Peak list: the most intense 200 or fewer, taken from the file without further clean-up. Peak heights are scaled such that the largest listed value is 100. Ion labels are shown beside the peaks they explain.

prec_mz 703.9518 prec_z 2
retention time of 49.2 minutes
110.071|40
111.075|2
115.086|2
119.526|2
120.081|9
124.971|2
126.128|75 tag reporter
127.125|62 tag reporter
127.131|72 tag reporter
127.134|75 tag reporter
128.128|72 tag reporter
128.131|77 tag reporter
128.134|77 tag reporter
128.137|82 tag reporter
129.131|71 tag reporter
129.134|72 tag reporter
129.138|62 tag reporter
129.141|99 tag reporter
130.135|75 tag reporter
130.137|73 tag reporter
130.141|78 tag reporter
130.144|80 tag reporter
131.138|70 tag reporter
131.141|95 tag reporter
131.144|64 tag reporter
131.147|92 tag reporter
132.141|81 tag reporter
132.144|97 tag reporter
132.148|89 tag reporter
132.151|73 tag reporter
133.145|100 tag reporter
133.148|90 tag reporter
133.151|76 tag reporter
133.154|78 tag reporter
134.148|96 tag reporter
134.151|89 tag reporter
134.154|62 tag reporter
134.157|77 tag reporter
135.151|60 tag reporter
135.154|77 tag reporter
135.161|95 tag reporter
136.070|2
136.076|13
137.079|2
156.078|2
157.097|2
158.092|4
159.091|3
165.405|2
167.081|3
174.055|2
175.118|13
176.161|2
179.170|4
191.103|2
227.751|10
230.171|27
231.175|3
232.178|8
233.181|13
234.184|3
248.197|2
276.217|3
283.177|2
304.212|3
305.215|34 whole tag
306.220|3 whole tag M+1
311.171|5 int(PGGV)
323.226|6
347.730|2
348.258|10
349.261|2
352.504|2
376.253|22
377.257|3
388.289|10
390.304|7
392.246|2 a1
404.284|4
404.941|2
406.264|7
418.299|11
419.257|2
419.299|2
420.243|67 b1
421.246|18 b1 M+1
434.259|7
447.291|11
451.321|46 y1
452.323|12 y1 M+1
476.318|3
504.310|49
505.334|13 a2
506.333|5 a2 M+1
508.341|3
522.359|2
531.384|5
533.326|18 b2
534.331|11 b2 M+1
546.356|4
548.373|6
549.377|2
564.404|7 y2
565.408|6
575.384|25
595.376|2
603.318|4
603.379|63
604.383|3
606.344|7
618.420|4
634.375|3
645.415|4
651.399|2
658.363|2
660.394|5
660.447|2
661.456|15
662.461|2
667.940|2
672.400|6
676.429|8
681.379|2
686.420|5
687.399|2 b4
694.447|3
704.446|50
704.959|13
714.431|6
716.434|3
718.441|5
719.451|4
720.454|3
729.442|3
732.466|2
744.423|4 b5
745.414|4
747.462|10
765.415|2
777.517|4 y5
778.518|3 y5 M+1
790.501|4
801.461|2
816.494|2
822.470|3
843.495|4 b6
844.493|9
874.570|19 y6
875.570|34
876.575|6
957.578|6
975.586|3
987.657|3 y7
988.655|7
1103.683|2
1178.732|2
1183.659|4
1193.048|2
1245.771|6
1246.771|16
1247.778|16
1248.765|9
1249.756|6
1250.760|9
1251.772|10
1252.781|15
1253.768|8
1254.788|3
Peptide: (tmtpro)-DIPGGVLK(tmtpro)
Confidence: 0.90
Mods: a TMTpro tag on the N-terminus and a TMTpro tag on K8; Calculated mass: 1405.8790 Da; Precursor mass error: +7.1 ppm; Cleavages seen: 7 of 7; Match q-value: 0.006; From protein: Cullin-7 (CUL7, Q14999); Location: 1519-1526; Stretches of unproven order: none

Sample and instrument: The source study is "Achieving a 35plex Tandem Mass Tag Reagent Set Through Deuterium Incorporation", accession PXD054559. Sample from Homo sapiens. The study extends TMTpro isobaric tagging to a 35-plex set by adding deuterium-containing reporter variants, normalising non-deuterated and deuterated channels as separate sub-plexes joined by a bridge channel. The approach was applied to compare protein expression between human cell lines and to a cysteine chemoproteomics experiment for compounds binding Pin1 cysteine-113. The sample: material: cells. Enzyme: trypsin. The fragmentation method was HCD.